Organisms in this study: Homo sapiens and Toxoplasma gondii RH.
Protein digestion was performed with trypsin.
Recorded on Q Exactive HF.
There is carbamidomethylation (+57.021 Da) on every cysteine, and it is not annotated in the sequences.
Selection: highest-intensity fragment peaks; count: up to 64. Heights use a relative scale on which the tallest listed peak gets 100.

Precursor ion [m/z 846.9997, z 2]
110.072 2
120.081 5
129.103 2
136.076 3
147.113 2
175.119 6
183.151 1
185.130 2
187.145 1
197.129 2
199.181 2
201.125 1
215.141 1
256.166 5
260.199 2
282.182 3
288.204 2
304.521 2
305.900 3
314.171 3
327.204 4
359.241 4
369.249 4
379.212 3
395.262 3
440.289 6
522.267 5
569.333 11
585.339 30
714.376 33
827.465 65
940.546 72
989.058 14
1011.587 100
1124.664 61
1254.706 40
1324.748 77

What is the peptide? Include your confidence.
AALLAELALLEPEALR
Assignment confidence: 99%
Alternative assignments: -

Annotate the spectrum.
[(175.12, "y1"), (185.13, "internal AL"), (256.17, "b3"), (288.20, "y2"), (314.17, "internal LAE"), (359.24, "y3"), (369.25, "b4"), (440.29, "b5"), (569.33, "b6"), (585.34, "y5"), (714.38, "y6"), (827.47, "y7"), (940.55, "y8"), (1011.59, "y9"), (1124.66, "y10"), (1324.75, "y12")]

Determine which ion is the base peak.
The peak at m/z 1011.587 is the ion y9, which here means the last 9 residues (ALLEPEALR), charge 1+.

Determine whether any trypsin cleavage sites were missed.
None present.

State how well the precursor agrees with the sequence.
Against the calculated m/z of 846.9984, the error is +1.6 ppm.

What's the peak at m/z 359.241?
The ion observed at m/z 359.241 is y3. It represents the last 3 residues (ALR), charge 1+.